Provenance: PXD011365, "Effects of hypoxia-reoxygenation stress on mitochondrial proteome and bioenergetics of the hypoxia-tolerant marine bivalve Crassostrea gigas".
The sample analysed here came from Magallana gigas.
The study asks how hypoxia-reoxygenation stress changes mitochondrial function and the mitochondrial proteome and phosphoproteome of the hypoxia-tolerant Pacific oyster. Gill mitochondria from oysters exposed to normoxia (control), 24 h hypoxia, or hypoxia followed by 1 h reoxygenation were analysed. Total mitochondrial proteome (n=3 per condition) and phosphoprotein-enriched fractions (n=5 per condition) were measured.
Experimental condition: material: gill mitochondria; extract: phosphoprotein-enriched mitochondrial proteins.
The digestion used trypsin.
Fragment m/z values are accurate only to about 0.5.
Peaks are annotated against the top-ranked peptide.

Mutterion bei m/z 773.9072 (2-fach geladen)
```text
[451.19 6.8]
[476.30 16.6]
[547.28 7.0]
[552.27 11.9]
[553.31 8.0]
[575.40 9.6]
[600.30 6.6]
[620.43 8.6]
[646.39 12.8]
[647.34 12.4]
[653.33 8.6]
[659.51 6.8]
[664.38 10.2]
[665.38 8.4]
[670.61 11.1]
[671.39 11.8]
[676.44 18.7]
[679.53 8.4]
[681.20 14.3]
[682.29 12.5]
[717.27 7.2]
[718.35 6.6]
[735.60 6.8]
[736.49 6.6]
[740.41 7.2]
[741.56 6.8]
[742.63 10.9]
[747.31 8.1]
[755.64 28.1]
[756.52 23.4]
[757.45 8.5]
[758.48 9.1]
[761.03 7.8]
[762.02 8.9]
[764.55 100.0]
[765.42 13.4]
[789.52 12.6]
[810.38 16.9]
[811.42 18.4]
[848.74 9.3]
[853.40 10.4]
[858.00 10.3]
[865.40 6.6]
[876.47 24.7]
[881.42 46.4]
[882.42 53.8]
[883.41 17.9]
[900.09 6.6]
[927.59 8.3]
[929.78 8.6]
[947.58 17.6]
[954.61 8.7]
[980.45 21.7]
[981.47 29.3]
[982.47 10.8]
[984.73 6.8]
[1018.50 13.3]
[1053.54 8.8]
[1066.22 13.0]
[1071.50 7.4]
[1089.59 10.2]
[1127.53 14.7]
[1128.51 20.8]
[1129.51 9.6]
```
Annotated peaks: 764.55 -> p-H2O²⁺ | 876.47 -> y8 | 676.44 -> y6 | 947.58 -> y9 | 476.30 -> y4 | 1018.50 -> y10 | 789.52 -> y7 | 671.39 -> b8 | 853.40 -> b10-H2O | 1089.59 -> y11 | 575.40 -> y5 | 758.48 -> b9 | 1053.54 -> b12-H2O | 954.61 -> b11-H2O | 653.33 -> b8-H2O | 740.41 -> b9-H2O | 600.30 -> b7
Matches:
#1 GTADIAAASLTVTAER (prob. 0.99)
Molecular formula: C64H111N19O25; Calculated mass: 1545.7999 Da; Error: -0.0 ppm; Share of listed intensity explained: 32%; Cleavages seen: 8 of 15; Order not shown by the fragments: G1-I5, T13-R16